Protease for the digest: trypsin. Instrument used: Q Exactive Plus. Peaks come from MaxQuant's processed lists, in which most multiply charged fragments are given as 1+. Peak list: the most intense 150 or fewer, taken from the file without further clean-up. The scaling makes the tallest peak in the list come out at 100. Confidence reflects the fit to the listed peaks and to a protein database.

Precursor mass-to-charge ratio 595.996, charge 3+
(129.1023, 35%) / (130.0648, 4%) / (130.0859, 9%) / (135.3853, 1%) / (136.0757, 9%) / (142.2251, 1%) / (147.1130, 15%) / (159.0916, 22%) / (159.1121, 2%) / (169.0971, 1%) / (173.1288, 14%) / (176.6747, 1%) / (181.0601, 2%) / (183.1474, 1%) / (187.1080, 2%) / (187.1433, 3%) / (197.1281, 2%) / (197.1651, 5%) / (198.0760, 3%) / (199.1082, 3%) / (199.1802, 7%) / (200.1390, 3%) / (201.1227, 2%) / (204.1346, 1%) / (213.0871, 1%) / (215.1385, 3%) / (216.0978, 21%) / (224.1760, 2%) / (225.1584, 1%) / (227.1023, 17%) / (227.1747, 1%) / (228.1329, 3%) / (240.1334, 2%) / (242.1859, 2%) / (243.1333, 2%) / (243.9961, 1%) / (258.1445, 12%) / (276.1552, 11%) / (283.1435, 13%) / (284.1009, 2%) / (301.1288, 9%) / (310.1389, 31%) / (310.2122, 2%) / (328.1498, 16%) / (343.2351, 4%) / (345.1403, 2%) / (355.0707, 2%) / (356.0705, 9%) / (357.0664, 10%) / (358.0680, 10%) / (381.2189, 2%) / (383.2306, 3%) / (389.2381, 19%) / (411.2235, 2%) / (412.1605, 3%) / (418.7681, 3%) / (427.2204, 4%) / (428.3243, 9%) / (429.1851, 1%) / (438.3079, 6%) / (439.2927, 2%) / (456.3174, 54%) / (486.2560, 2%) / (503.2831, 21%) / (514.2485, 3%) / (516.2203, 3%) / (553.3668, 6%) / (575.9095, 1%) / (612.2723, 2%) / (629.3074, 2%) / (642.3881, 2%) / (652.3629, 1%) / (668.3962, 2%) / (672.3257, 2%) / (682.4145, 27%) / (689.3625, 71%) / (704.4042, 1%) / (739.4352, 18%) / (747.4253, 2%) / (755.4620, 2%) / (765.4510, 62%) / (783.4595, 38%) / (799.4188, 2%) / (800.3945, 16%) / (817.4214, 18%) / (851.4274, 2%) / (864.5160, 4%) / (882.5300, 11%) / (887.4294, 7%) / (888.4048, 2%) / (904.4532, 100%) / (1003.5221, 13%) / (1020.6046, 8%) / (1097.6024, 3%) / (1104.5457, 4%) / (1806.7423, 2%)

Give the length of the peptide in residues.
It has 15 residues.

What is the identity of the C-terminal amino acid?
It is lysine (K).

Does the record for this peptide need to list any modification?
None to report.

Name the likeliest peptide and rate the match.
KLTIPETVSQWNLEK
Conf.: 0.99

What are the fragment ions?
y1+ 147.1130 | y2+ 276.1552 | y3+ 389.2381 | y4+ 503.2831 | y5+ 689.3625 | y6+ 817.4214 | y7+ 904.4532 | y8+ 1003.5221 | b2+ 242.1859 | b3+ 343.2351 | b4+ 456.3174 | b5+ 553.3668 | b6+ 682.4145 | b7+ 783.4595 | b8+ 882.5300 | y1-H2O+ 129.1023 | y1-NH3+ 130.0859 | y2-H2O+ 258.1445 | y4-NH3+ 486.2560 | y6-NH3+ 800.3945 | y7-NH3+ 887.4294 | b2-H2O+ 224.1760 | b2-NH3+ 225.1584 | b4-H2O+ 438.3079 | b4-NH3+ 439.2927 | b7-H2O+ 765.4510 | b7-H2O++ 383.2306 | b8-H2O+ 864.5160 | a4+ 428.3243 | a7+ 755.4620 | int(VS-CO) 159.1121 | int(VS-H2O) 169.0971 | int(TV-CO) 173.1288 | int(VS) 187.1080 | int(LT-CO) 187.1433 | int(LT-H2O) 197.1281 | int(PE-CO) 199.1082 | int(NL-CO) 200.1390 | int(TV) 201.1227 | int(LT) 215.1385 | int(SQ) 216.0978 | int(PE) 227.1023 | int(NL) 228.1329 | int(LE) 243.1333 | int(WN) 301.1288 | int(PET-H2O) 310.1389 | int(PET) 328.1498 | int(PETV) 427.2204 | int(QWN) 429.1851 | int(PETVS) 514.2485 | int(SQWN) 516.2203 | Imm-W 159.0916

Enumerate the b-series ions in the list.
b2, b3, b4, b5, b6, b7 and b8.